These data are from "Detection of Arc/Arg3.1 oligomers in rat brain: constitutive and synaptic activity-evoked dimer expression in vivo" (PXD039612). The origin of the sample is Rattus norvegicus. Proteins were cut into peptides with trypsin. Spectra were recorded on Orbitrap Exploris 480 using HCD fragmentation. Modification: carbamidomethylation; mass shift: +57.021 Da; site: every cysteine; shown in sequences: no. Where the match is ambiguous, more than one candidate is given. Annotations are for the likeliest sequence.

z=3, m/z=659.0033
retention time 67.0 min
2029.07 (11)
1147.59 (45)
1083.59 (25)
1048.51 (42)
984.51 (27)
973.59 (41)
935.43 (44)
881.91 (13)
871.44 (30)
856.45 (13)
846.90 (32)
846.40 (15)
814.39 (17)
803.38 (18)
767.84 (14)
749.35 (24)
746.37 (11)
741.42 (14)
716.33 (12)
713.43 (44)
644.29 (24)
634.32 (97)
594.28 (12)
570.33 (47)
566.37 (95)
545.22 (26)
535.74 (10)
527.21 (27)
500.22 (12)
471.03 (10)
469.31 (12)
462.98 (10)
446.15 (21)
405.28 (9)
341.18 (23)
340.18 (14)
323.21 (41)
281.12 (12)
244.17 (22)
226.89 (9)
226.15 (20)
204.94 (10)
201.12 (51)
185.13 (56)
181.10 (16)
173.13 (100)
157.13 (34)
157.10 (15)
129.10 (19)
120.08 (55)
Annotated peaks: 634.32 y5, 749.35 y6, 935.43 y7, 1048.51 y8, 1147.59 y9, 846.40 y15^2, 185.13 b2, 129.10 y1-H2O, 570.33 y5-CH4SO, 871.44 y7-CH4SO, 984.51 y8-CH4SO, 1083.59 y9-CH4SO, 323.21 b4-H2O, 157.13 a2, 341.18 PDK internal
Best candidate: IAVGSDADVVIWDPDKM[Oxidation]K
Certainty: 40%
Lower-ranked matches: -